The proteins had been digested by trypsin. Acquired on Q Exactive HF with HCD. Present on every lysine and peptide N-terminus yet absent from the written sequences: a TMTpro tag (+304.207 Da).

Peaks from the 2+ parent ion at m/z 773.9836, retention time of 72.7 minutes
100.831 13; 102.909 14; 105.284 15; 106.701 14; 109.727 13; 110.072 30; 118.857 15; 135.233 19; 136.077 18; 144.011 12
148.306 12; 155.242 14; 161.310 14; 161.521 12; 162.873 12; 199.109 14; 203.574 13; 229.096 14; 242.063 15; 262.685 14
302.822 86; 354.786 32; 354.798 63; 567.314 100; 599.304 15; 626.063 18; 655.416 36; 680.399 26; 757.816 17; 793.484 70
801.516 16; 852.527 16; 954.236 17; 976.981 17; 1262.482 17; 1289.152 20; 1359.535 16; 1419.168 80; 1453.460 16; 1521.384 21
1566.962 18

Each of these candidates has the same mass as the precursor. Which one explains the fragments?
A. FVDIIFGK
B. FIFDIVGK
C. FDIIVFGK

The answer is C. Ion types: b and y; matched: 1 for A, 0 for B and 4 for C.

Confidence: high, 90%
Identified fragments: 655.416 -> y3; 567.314 -> b2; 680.399 -> b3; 793.484 -> b4